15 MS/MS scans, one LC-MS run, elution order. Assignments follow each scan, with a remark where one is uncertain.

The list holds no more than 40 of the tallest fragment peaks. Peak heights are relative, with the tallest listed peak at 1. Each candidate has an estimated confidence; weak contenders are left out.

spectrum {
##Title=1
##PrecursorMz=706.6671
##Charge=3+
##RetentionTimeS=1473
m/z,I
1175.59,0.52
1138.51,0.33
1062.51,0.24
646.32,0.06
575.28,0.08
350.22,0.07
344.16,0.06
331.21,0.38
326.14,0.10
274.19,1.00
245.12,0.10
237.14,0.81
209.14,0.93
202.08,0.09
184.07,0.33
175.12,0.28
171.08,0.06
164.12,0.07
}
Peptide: GSGAASLQGM(+15.99)APVREDEDGVR - good
Mods: oxidation on M10
Measured neutral mass: 2116.979 Da
Stretches of unproven order: G1-G3, S6-D16, E17-D18
Peaks accounted for: y1 at 175.12, b3-H2O at 184.07, b3 at 202.08, y2 at 274.19, b5-H2O at 326.14, y3 at 331.21, b5 at 344.16, y5 at 575.28
Another precursor seems to contribute: HVISSLEAEEAAR/2 at m/z 706.36, with b2 at 237.14, b3 at 350.22, y6 at 646.32, y10 at 1062.51, y11 at 1175.59

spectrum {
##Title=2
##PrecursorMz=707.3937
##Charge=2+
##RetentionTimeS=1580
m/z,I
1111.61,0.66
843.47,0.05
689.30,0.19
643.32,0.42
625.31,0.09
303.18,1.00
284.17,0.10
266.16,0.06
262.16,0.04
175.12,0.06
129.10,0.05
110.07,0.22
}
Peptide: ALRTEAVAAIDQR - good
Mods: none
Measured neutral mass: 1412.773 Da
Stretches of unproven order: A1-E5, A6-D11
Peaks accounted for: y1 at 175.12, y2 at 303.18, y8 at 843.47, b11 at 1111.61

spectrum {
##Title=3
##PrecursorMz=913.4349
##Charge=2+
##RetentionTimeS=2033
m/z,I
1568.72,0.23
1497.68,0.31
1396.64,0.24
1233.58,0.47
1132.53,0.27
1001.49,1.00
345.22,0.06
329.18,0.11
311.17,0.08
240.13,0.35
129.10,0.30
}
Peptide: EKATYTMPETAEEVAR - good
Mods: none
Measured neutral mass: 1824.855 Da
Stretches of unproven order: E1-K2, P8-E13, V14-R16
Peaks accounted for: b2-H2O at 240.13, b3-H2O at 311.17, b3 at 329.18, y3 at 345.22, y9 at 1001.49, y10 at 1132.53, y11 at 1233.58, y12 at 1396.64, y13 at 1497.68, y14 at 1568.72

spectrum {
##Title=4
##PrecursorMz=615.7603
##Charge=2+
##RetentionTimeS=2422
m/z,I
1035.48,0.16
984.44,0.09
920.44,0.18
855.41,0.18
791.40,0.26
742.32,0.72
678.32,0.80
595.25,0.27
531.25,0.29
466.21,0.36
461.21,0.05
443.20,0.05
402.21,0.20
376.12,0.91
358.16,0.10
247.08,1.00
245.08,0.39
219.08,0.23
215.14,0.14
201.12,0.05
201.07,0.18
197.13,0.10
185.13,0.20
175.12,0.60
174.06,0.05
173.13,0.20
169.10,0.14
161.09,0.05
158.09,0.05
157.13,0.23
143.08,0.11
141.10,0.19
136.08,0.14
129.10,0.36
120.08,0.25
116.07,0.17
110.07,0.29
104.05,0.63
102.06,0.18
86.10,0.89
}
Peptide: MDEIFEGSM(+15.99)R - firm
Mods: oxidation on M9
Measured neutral mass: 1229.506 Da
Stretches of unproven order: M1-D2, G7-M9
Peaks accounted for: Imm-L/I at 86.10, Imm-E at 102.06, Imm-M at 104.05, Imm-F at 120.08, y1-NH3 at 158.09, y1 at 175.12, a2 at 219.08, internal-DE at 245.08, b2 at 247.08, internal-DEI at 358.16, b3 at 376.12, y4-CH4SO at 402.21, y4 at 466.21, y5-CH4SO at 531.25, y5 at 595.25, y6-CH4SO at 678.32, y6 at 742.32, y7-CH4SO at 791.40, y7 at 855.41, y8-CH4SO at 920.44, y8 at 984.44, y9-CH4SO at 1035.48

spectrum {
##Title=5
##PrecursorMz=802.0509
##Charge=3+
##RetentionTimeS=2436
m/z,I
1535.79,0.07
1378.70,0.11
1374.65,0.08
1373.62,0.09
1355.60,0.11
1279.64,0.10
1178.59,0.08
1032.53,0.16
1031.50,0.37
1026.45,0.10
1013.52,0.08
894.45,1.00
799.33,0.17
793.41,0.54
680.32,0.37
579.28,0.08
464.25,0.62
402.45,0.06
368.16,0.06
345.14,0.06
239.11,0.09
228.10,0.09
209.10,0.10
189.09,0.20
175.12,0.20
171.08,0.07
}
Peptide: STGGETEHAGVVTFHTLTDTSTR - firm
Mods: none
Measured neutral mass: 2403.131 Da
Stretches of unproven order: S1-T2, G3-H8, A9-V11, T20-T22
Peaks accounted for: b2-H2O at 171.08, y1 at 175.12, b2 at 189.09, internal-HA at 209.10, b3-H2O at 228.10, internal-HT at 239.11, internal-TGGE at 345.14, y4 at 464.25, y5 at 579.28, y6 at 680.32, y7 at 793.41, b8 at 799.33, y8 at 894.45, b11 at 1026.45, y9 at 1031.50, y10 at 1178.59, y11 at 1279.64, b14-H2O at 1355.60, b14 at 1373.62, y12 at 1378.70

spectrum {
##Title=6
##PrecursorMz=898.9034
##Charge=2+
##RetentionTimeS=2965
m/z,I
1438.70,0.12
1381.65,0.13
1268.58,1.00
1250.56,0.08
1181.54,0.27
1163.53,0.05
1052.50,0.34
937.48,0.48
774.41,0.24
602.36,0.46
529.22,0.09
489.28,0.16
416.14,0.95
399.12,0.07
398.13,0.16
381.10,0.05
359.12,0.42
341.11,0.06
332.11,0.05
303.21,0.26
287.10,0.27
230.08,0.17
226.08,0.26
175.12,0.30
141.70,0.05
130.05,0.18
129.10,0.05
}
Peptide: (+42.01)-SNDGLSEDYGDLGEKR - firm
Mods: acetylation on the N-terminus
Measured neutral mass: 1795.792 Da
Stretches of unproven order: N2-D3, G10-D11, G13-E14
Peaks accounted for: b1 at 130.05, y1 at 175.12, b2-H2O at 226.08, internal-ND at 230.08, internal-NDG at 287.10, y2 at 303.21, internal-SED at 332.11, b3-H2O at 341.11, b3 at 359.12, b4-H2O at 398.13, b4-NH3 at 399.12, b4 at 416.14, y4 at 489.28, b5 at 529.22, y5 at 602.36, y7 at 774.41, y8 at 937.48, y9 at 1052.50, y10-H2O at 1163.53, y10 at 1181.54, y11-H2O at 1250.56, y11 at 1268.58, y12 at 1381.65, y13 at 1438.70

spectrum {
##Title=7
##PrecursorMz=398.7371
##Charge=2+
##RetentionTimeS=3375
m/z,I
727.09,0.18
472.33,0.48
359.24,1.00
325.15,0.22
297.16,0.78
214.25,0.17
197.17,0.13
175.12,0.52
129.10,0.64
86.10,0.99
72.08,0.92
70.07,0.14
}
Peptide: (-17.03)-QGGVIAIR - good
Mods: cyclisation to pyroglutamate on the N-terminus
Measured neutral mass: 795.460 Da
Stretches of unproven order: Q1-V4, A6-I7
Peaks accounted for: Imm-V at 72.08, Imm-L/I at 86.10, y1 at 175.12, a4 at 297.16, b4 at 325.15, y3 at 359.24, y4 at 472.33

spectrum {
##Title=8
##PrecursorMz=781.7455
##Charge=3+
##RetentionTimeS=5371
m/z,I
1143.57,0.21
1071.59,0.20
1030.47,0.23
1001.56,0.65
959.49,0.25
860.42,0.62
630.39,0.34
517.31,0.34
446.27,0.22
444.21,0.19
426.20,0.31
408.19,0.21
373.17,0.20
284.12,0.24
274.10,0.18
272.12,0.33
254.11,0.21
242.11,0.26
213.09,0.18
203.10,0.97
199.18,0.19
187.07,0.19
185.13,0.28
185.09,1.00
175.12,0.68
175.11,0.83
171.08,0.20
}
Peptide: TTSTALLTDRYELTM(+15.99)LAASLR - good
Mods: oxidation on M15
Measured neutral mass: 2342.215 Da
Stretches of unproven order: S3-M15, A18-L20
Peaks accounted for: a2 at 175.11, y1 at 175.12, b2-H2O at 185.09, internal-AL at 185.13, b2 at 203.10, b3-H2O at 272.12, b4-H2O at 373.17, b5-H2O at 444.21, y4 at 446.27, y5 at 517.31, y6 at 630.39

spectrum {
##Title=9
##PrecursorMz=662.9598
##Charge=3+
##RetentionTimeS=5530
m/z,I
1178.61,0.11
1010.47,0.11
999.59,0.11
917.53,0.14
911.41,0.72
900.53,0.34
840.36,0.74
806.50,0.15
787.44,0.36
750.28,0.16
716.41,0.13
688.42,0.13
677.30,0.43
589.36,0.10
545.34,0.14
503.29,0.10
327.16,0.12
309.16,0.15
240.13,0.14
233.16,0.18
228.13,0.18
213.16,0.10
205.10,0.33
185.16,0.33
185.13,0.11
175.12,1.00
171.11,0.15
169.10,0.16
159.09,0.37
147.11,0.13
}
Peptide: WFDDGELNVAYNC(+57.02)LDR - good
Mods: carbamidomethylation on C13
Measured neutral mass: 1985.858 Da
Stretches of unproven order: W1-E6, L7-N8, N12-D15
Peaks accounted for: Imm-W at 159.09, internal-VA at 171.11, y1 at 175.12, internal-LN at 228.13, y5 at 677.30, b6 at 750.28, y6 at 840.36, y7 at 911.41, y8 at 1010.47

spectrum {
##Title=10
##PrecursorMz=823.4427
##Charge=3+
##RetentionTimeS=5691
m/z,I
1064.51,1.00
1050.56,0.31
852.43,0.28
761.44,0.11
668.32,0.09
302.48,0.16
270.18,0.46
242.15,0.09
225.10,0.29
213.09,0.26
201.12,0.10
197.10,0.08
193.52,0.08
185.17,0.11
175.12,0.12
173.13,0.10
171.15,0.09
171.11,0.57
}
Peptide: AVVVADGKYFIIQPDLASWGYR - good
Mods: none
Measured neutral mass: 2467.306 Da
Stretches of unproven order: A1-V2, V4-F10, I11-Q13, P14-D15, L16-A17, S18-Y21
Peaks accounted for: b2 at 171.11, y1 at 175.12, internal-PD at 213.09, internal-IQ at 242.15, b3 at 270.18, y5 at 668.32, y7 at 852.43, b10 at 1050.56, y9 at 1064.51

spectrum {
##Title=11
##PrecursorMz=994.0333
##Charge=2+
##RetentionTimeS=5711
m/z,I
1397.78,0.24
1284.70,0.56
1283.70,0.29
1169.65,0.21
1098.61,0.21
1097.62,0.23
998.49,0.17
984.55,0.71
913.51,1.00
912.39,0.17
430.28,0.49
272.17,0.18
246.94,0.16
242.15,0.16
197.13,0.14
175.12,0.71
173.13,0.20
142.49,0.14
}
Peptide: VAYEQIDALAPSIADAALR - good
Mods: none
Measured neutral mass: 1986.052 Da
Stretches of unproven order: V1-I6, D7-A8, P11-D15, A16-L18
Peaks accounted for: y1 at 175.12, internal-QI at 242.15, y4 at 430.28, y9 at 913.51, y10 at 984.55, y11 at 1097.62, y13 at 1283.70

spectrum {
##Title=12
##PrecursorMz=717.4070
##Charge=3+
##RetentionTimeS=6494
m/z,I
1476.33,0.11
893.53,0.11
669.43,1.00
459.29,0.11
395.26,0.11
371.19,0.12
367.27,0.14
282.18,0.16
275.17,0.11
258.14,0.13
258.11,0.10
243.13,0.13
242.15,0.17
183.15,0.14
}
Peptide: IGDADVVTVGALEQIPLALQK - tentative
Measured neutral mass: 2149.199 Da
Peaks accounted for: internal-QI at 242.15, internal-LE at 243.13, internal-EQ at 258.11, a3 at 258.14, y2 at 275.17, internal-PLA at 282.18, internal-LEQ at 371.19, y4 at 459.29, y6 at 669.43, y8-NH3 at 893.53

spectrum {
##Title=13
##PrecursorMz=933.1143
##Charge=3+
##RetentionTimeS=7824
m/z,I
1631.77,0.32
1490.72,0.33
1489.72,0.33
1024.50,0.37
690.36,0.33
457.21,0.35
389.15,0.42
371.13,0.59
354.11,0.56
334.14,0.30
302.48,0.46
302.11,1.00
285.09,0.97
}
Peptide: WDSLGEFFALAASLEHFADRTGNDK - tentative
Measured neutral mass: 2796.321 Da
Peaks accounted for: b2 at 302.11, internal-GEF at 334.14, b3-H2O at 371.13, b3 at 389.15, y6 at 690.36, y13 at 1489.72, b14-H2O at 1490.72, y15 at 1631.77

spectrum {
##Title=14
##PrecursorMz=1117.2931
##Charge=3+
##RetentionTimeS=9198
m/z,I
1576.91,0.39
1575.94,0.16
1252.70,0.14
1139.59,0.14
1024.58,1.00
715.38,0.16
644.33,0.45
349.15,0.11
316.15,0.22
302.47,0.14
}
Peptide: TVDFSNVILILTSNLGSPILIDPVLAPDEKR - tentative
Measured neutral mass: 3348.857 Da
Peaks accounted for: b3 at 316.15, internal-FSN at 349.15, y5 at 644.33, y6 at 715.38, y9 at 1024.58, y10 at 1139.59, y11 at 1252.70, y14 at 1575.94

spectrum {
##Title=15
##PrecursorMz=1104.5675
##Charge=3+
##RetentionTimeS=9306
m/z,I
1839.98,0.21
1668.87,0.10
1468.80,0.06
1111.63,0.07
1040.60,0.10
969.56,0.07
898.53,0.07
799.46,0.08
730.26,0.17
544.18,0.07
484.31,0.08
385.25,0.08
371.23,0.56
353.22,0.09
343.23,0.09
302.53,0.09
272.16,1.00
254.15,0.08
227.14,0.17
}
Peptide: SALVLPSDEDADLFGIAEDELAAAVQHFVIR - good
Mods: none
Measured neutral mass: 3310.681 Da
Stretches of unproven order: S1-L3, P6-I16, A17-E18, D19-L21, Q26-R31
Peaks accounted for: b3-H2O at 254.15, b3 at 272.16, a4 at 343.23, b4-H2O at 353.22, b4 at 371.23, b5 at 484.31, y6 at 799.46, y7 at 898.53, y8 at 969.56, y9 at 1040.60, y10 at 1111.63, y13 at 1468.80, y15 at 1668.87

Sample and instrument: The biological material was derived from Microbacterium sp. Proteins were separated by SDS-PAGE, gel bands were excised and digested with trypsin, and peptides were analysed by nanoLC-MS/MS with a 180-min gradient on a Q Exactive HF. Conditions of this sample: strain: HG3. Digest: trypsin. Instrument of acquisition: Q Exactive HF.